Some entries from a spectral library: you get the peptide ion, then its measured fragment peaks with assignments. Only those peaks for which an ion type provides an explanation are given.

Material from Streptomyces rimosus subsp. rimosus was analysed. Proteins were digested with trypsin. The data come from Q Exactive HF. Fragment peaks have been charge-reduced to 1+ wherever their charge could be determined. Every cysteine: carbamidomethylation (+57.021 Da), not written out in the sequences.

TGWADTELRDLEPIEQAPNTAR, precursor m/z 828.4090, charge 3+
[175.119,26] <y1>; [183.150,27] <internal PI-28>; [201.124,16] <internal DL-28>; [211.145,14] <internal PI>; [229.119,17] <internal DL>;
[345.156,22] <b3>; [558.301,73] <y5>; [629.339,36] <y6>; [886.440,79] <y8>; [999.523,20] <y9>;
[1096.578,90] <y10>; [1359.656,17] <a12>; [1387.652,86] <b12>; [1722.912,20] <y15>; [1953.002,55] <y17>;
[2051.005,12] <y18-17>; [2068.032,69] <y18>; [2121.052,11] <y19-18>; [2139.075,100] <y19>; [2325.140,14] <y20>;
[2382.166,13] <y21>
Match probability: 99%

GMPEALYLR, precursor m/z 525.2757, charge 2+
[136.076,27] <imm(Y)>; [161.075,15] <a2>; [175.120,37] <y1>; [288.204,8] <y2>; [298.141,9] <internal PEA>;
[451.268,10] <y3>; [564.356,12] <y4>; [635.390,56] <y5>; [764.433,43] <y6>; [861.486,100] <y7>
Match probability: 99%

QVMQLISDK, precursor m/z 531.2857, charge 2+
[84.045,9] <imm(Q-17)>; [84.082,14] <imm(K-17)>; [86.097,100] <imm(L/I)>; [101.072,12] <a1>; [104.054,34] <imm(M)>;
[129.103,23] <y1-18>; [130.087,7] <y1-17>; [147.113,18] <y1>; [199.181,21] <internal LI-28>; [200.140,20] <a2>;
[210.124,10] <b2-18>; [227.176,10] <internal LI>; [260.107,13] <internal MQ>; [262.140,7] <y2>; [349.172,31] <y3>;
[373.192,7] <internal MQL>; [462.256,15] <y4>; [575.341,14] <y5>; [582.311,8] <b5-18>; [686.376,10] <y6-17>
Match probability: 99%

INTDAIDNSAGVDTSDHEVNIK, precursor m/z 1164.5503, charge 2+
[216.098,19] <internal NT>; [228.135,24] <b2>; [288.119,13] <internal TDA>; [331.125,12] <internal NTD>; [374.241,26] <y3>;
[402.163,43] <internal NTDA>; [444.210,12] <b4>; [473.307,16] <y4>; [487.252,14] <a5>; [497.236,14] <b5-18>;
[498.221,20] <b5-17>; [515.246,49] <b5>; [602.351,14] <y5>; [628.330,9] <b6>; [739.410,45] <y6>;
[854.433,9] <y7>; [941.469,15] <y8>; [1042.518,42] <y9>; [1156.042,17] <parent-17^2+>; [1157.542,69] <y10>;
[1256.610,13] <y11>; [1295.616,10] <y12-18>; [1313.635,75] <y12>; [1384.674,41] <y13>; [1471.706,43] <y14>;
[1568.718,14] <y15-17>; [1585.753,25] <y15>; [1682.756,31] <y16-18>; [1700.773,100] <y16>; [1813.874,10] <y17>;
[1884.897,18] <y18>; [2100.974,12] <y20>
Match probability: 99%